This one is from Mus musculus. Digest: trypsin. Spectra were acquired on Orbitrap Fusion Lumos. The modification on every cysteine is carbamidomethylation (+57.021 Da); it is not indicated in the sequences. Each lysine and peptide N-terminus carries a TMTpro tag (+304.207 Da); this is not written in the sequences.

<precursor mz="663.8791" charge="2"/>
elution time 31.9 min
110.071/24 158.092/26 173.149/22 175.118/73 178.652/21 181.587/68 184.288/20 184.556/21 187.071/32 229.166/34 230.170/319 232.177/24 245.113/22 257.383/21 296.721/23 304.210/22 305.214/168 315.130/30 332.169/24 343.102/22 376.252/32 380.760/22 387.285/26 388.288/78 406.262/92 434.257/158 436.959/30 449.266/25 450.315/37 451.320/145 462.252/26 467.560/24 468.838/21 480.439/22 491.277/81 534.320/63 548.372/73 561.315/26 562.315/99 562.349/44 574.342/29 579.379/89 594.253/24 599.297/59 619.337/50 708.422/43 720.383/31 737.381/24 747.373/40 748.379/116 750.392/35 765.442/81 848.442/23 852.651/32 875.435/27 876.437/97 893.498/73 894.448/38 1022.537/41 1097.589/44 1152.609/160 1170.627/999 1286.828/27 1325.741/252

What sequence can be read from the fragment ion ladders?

Precursor: m/z 663.8791; charge: 2+; neutral mass: 1325.744 Da.

y-ion series, C-terminus onward, starting at 19.018 (water plus a proton):
y1 451.320: +432.302 = K(+304.21)
y2 579.379: +128.059 = Q
y3 708.422: +129.043 = E
y4 765.442: +57.020 = G
y(n) 893.498: +128.056 = possibly Q, or A + G (order not shown)
The whole peptide (MH+) lies 433.25 above the last y ion, matching E with the terminal +304.21

b ions in order from the N-terminus, measured from a proton (1.007):
b1 434.257: +433.250 = E with the terminal +304.21
b2 491.277: +57.020 = G
b3 562.315: +71.038 = A
b4 619.337: +57.022 = G
b5 748.379: +129.042 = E
b6 876.437: +128.058 = Q
How far from the last b ion to MH+ minus water? 432.30 = K(+304.21)

For the matched peptide, EGAGEQK, the calculated mass is 1325.744 Da.

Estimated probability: 0.99
Matched peaks: [(305.214, "whole tag"), (434.257, "b1"), (451.320, "y1"), (748.379, "b5"), (562.315, "b3"), (876.437, "b6"), (406.262, "a1"), (579.379, "y2"), (765.442, "y4"), (491.277, "b2"), (893.498, "y6"), (534.320, "a3"), (619.337, "b4"), (562.349, "y2-NH3"), (708.422, "y3"), (720.383, "a5"), (315.130, "int(GEQ)"), (848.442, "a6")]